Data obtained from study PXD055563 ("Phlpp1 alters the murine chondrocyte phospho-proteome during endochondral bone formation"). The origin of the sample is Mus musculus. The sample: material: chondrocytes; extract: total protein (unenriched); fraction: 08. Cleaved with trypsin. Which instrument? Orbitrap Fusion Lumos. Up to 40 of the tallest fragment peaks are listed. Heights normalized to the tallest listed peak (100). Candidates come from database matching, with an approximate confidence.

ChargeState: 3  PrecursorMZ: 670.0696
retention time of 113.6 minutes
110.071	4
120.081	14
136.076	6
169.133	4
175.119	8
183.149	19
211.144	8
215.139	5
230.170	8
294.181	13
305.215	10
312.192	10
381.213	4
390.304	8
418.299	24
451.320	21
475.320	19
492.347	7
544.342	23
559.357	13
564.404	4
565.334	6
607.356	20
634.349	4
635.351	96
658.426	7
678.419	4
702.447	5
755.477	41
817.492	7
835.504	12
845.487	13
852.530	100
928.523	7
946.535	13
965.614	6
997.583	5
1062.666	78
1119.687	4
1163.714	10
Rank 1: (tmtpro)-IGC(cam)PLTPLPPVSIAIR (0.99)
Molecular formula: C86[13C]7H159N21[15N]2O23S
Intensity explained: 84%
Backbone bonds with an ion: 11 of 15
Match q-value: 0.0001
Protein match: Rab3 GTPase-activating protein catalytic subunit (Rab3gap1, Q80UJ7)
Residues: 216-231
Precursor neutral mass: 2007.187 Da
Residues whose order the peaks leave open: P4-L5, S12-I15
Peaks accounted for:
110.071	4 = unknown
120.081	14 = unknown
136.076	6 = unknown
169.133	4 = unknown
175.119	8 = y1
183.149	19 = internal-PL-CO
211.144	8 = internal-PL
215.139	5 = internal-LT
230.170	8 = unknown
294.181	13 = internal-PPV
305.215	10 = tag ion
312.192	10 = internal-PLT
381.213	4 = internal-PPVS
390.304	8 = a1
418.299	24 = b1
451.320	21 = unknown
475.320	19 = b2
492.347	7 = unknown
544.342	23 = unknown
559.357	13 = y5
564.404	4 = unknown
565.334	6 = internal-PPVSIA
607.356	20 = a3
634.349	4 = unknown
635.351	96 = b3
658.426	7 = y6
678.419	4 = y13-H2O^2
702.447	5 = unknown
755.477	41 = y7
817.492	7 = a5
835.504	12 = y8-NH3
845.487	13 = b5
852.530	100 = y8
928.523	7 = b6-H2O
946.535	13 = b6
965.614	6 = y9
997.583	5 = unknown
1062.666	78 = y10
1119.687	4 = unknown
1163.714	10 = y11